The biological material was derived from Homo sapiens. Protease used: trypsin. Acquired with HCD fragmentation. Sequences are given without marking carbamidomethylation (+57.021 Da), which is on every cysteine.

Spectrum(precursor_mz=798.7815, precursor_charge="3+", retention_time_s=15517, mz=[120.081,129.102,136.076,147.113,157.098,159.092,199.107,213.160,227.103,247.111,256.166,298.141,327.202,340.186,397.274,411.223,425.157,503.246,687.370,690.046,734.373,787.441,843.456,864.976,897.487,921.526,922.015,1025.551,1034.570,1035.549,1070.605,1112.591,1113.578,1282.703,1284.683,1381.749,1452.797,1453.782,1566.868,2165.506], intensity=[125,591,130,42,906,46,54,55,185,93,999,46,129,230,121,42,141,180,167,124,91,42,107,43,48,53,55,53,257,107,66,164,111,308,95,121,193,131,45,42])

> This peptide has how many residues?
Its length is 23 residues.

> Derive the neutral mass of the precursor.
Multiplying (m/z − 1.00728) by 3 gives a neutral mass of 2393.323 Da.

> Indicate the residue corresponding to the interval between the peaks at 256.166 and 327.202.
Subtraction gives 71.036, which matches the residue mass of alanine (A) (71.037).

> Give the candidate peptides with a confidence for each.
1. (+43.01)-IVAPELYIAVGISGAIQHLAGMK, probability 0.99

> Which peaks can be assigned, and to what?
129.102 [a1], 136.076 [immonium Y], 147.113 [y1], 157.098 [b1], 199.107 [int(PE-28)], 227.103 [int(PE)], 256.166 [b2], 298.141 [int(APE)], 327.202 [b3], 340.186 [int(PEL)], 411.223 [int(APEL)], 503.246 [int(PELY)], 687.370 [int(PELYIA)], 690.046 [y20^3+], 864.976 [y17^2+], 897.487 [y8], 921.526 [y18^2+], 1025.551 [y10], 1034.570 [y20^2+], 1112.591 [y11], 1282.703 [y13], 1381.749 [y14], 1452.797 [y15]